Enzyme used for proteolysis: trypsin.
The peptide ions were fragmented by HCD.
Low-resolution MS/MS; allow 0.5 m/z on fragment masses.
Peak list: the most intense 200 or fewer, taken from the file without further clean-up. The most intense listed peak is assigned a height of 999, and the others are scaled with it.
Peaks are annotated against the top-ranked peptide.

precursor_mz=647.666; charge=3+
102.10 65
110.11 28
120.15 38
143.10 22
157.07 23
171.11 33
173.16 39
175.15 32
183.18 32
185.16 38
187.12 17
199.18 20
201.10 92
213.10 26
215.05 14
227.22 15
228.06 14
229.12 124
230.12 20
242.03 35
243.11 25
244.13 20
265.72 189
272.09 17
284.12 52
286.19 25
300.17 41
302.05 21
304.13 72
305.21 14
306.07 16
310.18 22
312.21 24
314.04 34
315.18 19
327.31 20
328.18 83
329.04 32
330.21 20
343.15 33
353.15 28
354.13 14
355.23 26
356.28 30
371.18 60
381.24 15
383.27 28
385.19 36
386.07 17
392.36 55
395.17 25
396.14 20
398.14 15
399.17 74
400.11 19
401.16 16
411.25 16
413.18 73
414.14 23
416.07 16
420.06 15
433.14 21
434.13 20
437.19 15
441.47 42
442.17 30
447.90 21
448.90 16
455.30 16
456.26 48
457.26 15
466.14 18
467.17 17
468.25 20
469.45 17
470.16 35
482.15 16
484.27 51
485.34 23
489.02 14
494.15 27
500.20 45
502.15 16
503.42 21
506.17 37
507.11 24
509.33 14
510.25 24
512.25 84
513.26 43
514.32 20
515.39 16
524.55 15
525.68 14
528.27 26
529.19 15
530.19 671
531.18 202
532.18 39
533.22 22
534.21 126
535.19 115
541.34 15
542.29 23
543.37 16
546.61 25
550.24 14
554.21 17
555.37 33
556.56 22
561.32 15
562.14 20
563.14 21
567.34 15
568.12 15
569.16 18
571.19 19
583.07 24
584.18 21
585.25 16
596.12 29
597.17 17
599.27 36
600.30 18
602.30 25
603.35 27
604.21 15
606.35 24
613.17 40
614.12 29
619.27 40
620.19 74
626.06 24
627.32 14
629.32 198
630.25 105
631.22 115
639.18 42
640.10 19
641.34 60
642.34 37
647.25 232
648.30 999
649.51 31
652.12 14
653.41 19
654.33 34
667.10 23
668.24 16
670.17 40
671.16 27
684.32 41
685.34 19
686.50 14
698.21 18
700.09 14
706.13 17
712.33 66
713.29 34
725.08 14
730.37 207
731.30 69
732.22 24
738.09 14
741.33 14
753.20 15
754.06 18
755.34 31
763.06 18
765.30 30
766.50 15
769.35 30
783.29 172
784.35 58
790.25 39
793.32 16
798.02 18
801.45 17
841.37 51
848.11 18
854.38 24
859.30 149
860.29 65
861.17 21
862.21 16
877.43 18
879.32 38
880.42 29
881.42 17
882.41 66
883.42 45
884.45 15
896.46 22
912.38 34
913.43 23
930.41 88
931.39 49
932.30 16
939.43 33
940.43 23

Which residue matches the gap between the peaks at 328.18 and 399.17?
For a gap of 70.99, the match is alanine (A), with residue mass 71.04.

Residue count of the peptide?
Peptide length = 18 residues.

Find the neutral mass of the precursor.
A neutral mass of 1939.976 Da follows from (m/z − 1.00728) × 3.

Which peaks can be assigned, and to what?
304.13: y2 +ER, 530.19: y4 +PE, 265.72: y4++, 629.32: y5 +V, 730.37: y6 +T, 859.30: y7 +E, 930.41: y8 +A, 229.12: b2 +LD, 328.18: b3 +V, 399.17: b4 +A, 512.25: b5 +L, 641.34: b6 +E, 712.33: b7 +A, 783.29: b8 +A, 392.36: b8++, 882.41: b9 +V, 201.10: a2, 371.18: a4, 400.11: b4 M+1, 531.18: y4 M+1, 630.25: y5 M+1, 731.30: y6 M+1, 784.35: b8 M+1, 860.29: y7 M+1, 883.42: b9 M+1, 931.39: y8 M+1

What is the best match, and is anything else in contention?
#1 LDVALEAAVEAETVPEER, 99%

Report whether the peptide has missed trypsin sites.
None.